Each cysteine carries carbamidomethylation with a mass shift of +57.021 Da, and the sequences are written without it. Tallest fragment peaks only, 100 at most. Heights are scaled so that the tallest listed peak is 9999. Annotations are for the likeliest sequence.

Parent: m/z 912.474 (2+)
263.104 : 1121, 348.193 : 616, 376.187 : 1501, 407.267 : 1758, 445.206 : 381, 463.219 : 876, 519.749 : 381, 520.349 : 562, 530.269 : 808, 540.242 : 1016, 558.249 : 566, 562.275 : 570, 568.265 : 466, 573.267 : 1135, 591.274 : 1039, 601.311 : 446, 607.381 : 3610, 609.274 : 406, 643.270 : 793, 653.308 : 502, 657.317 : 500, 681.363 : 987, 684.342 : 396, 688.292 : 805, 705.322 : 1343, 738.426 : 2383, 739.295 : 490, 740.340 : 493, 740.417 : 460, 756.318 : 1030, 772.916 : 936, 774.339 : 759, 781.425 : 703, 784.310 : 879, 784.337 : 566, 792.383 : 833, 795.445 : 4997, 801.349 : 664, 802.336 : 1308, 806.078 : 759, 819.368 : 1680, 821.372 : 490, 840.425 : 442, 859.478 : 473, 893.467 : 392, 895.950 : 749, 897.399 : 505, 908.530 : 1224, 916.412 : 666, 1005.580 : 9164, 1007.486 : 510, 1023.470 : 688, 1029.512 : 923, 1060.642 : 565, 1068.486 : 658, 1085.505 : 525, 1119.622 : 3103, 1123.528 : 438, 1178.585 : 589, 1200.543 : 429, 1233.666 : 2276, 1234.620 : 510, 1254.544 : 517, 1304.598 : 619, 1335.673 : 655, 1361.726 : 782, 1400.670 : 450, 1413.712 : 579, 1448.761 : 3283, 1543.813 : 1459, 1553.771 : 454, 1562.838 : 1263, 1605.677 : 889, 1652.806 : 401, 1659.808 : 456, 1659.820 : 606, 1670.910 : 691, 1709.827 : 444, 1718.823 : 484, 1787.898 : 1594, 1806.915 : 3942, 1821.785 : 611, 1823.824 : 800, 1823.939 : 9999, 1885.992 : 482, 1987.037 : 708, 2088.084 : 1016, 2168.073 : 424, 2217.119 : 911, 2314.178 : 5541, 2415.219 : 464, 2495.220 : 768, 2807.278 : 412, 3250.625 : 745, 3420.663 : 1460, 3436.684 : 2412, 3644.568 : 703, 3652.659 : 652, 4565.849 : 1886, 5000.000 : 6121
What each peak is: 263.10 (b2), 348.19 (a3), 376.19 (b3), 407.27 (y3), 445.21 (b4-H2O), 463.22 (b4), 520.35 (y4), 573.27 (b5-H2O), 591.27 (b5), 607.38 (y5), 681.36 (y12^2+), 688.29 (b6-NH3), 705.32 (b6), 738.43 (y6), 772.92 (y14-NH3^2+), 781.43 (y14^2+), 795.45 (y7), 801.35 (b7-H2O), 802.34 (b7-NH3), 819.37 (b7), 908.53 (y8), 916.41 (b8), 1005.58 (y9), 1029.51 (b9), 1119.62 (y10), 1200.54 (b11-NH3), 1233.67 (y11), 1304.60 (b12), 1361.73 (y12), 1448.76 (y13), 1543.81 (y14-H2O), 1659.82 (b15-H2O), 1823.94 (p)
Shortlist:
#1 FDLSQNNPLGMSIFLK - firm
Modified residues: none | Elemental formula: C83H130N20O24S | Cleavages seen: 12 of 15 | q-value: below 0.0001 | Observed mass: 1822.933 Da | Stretches of unproven order: F1-D2, F14-K16

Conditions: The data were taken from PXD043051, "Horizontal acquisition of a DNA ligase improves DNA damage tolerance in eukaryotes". Source species: Adineta vaga. The sample: material: whole animal soluble protein extract. The enzyme used for digestion was trypsin. The spectra were recorded on timsTOF Pro.